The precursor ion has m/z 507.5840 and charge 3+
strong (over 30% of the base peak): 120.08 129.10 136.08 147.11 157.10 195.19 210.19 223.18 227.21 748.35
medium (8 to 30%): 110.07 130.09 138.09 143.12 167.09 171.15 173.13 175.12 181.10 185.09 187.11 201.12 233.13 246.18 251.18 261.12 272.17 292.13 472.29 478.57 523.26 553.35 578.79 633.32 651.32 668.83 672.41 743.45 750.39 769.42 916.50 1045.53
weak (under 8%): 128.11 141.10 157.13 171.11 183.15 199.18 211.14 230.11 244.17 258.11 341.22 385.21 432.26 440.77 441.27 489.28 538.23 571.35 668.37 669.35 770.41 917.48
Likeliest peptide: SPYQEFTDH(cam)LVK
Assignment confidence: fair
Assignments: 110.07 Imm-H; 120.08 Imm-F; 129.10 y1-H2O; 130.09 y1-NH3; 136.08 Imm-Y; 147.11 y1; 157.10 a2; 185.09 b2; 246.18 y2; 385.21 y6++; 478.57 y11+++; 553.35 y4; 578.79 y9-NH3++; 668.37 y5; 668.83 y10++; 769.42 y6; 916.50 y7; 1045.53 y8

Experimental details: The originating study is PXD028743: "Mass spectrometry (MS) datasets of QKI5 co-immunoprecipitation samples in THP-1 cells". The origin of the sample is Homo sapiens. Sample conditions: strain: THP-1; material: nuclear lysate; treatment: anti-QKI5 immunoprecipitation. Cleavage enzyme: trypsin. The spectra come from Q Exactive, and fragmentation was by HCD.